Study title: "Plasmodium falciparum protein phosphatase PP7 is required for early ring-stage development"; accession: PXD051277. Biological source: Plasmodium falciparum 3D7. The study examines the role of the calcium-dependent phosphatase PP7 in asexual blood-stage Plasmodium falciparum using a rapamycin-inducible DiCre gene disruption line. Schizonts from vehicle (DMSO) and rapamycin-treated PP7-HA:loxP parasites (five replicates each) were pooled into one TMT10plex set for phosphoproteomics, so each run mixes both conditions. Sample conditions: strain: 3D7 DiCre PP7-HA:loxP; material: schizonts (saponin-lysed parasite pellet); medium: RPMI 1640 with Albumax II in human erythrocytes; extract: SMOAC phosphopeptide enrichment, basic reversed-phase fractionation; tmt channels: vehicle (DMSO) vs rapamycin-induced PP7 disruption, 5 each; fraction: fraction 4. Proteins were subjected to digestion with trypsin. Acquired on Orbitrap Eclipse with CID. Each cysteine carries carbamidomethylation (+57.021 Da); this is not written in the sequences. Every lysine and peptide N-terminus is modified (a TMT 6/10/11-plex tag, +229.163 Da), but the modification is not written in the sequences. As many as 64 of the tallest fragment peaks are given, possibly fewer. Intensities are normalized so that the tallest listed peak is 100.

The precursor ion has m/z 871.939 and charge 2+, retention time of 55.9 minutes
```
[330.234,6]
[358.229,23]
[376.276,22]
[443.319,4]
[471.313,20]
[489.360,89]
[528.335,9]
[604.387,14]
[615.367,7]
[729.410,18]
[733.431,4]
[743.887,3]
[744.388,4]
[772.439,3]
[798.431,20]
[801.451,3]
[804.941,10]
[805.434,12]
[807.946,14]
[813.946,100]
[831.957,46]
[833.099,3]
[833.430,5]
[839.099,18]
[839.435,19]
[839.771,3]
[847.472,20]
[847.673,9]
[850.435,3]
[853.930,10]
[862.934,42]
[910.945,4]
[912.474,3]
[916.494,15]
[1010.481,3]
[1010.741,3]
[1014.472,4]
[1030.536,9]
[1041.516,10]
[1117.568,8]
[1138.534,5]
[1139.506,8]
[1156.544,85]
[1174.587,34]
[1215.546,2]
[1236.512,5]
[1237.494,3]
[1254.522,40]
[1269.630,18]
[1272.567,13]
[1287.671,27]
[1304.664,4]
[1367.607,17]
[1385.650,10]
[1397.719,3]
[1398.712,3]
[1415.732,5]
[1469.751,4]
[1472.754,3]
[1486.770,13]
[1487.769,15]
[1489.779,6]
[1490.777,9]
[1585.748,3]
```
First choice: QIGSNS[Phospho]NEDIK
Confidence in the match: firm
Not ruled out: -
Modified residues: phosphorylation on S6; Chemical formula: C64[13C]8H122N17[15N]2O28P; Calculated monoisotopic mass: 1741.8653 Da; Explained intensity: 63%; Bond coverage: 10 of 10; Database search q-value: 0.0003; From protein: Uncharacterized protein (PF3D7_0903600.1, A0A143ZVB6); Position in protein: 440-450; Species: Plasmodium falciparum; Precursor neutral mass: 1741.863 Da; Order not shown by the fragments: none
Peak identities: a1 (330.234) | b1 (358.229) | y1 (376.276) | a2 (443.319) | b2 (471.313) | y2 (489.360) | b3 (528.335) | y3 (604.387) | b4 (615.367) | b5 (729.410) | y4 (733.431) | b6-H3PO4 (798.431) | y5 (847.472) | p-H2O^2+ (862.934) | b7-H3PO4 (912.474) | y6-H3PO4 (916.494) | y6 (1014.472) | y7-H3PO4 (1030.536) | b8-H3PO4 (1041.516) | y8-H3PO4 (1117.568) | b9-H3PO4 (1156.544) | y9-H3PO4 (1174.587) | y8 (1215.546) | b9-H2O (1236.512) | b9-NH3 (1237.494) | b9 (1254.522) | b10-H3PO4 (1269.630) | y9 (1272.567) | y10-H3PO4 (1287.671) | b10 (1367.607) | y10 (1385.650)